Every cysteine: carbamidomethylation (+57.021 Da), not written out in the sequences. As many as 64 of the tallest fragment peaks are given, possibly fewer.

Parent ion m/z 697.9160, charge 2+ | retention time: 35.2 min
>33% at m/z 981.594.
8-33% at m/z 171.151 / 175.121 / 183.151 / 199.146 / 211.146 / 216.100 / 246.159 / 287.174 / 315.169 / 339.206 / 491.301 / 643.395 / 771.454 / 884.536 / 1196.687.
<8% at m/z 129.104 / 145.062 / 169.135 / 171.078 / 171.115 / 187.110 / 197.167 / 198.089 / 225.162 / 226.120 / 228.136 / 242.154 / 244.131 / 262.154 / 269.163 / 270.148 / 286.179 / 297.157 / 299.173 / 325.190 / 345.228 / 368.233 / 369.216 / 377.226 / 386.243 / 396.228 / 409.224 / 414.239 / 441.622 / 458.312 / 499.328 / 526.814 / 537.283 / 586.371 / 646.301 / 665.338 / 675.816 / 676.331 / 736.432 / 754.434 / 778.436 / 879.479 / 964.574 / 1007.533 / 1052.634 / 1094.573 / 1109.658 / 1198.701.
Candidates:
  VVSGAPLQGQLVAR [very high]
Modifications: none; Chemical formula: C61H107N19O18; Intensity explained: 80%; Backbone bonds with an ion: 12 of 13; Source protein: Syntenin-1 (SDCBP, O00560); Position in protein: 72-85; Order not shown by the fragments: none
Explained peaks: 981.594 y9, 643.395 y6, 315.169 internal VSGA, 771.454 y7, 171.151 a2, 491.301 y9^2, 216.100 internal SGA, 1196.687 y12, 199.146 b2, 183.151 internal PL-CO, 211.146 internal PL, 339.206 internal PLQ, 884.536 y8, 246.159 y2, 175.121 y1, 345.228 y3, 1109.658 y11, 754.434 y7-NH3, 458.312 y4, 396.228 b5-H2O, 145.062 internal SG, 414.239 b5, 386.243 a5, 171.115 internal VA, 964.574 y9-NH3, 244.131 internal VSG, 187.110 internal VS, 226.120 internal GAP, 198.089 internal SGA-H2O, 1052.634 y10, 526.814 y10^2, 586.371 y5, 325.190 b4-H2O, 242.154 internal LQ, 286.179 b3, 299.173 internal LQG

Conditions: Organism(s): Homo sapiens. Note that fragmentation was by HCD.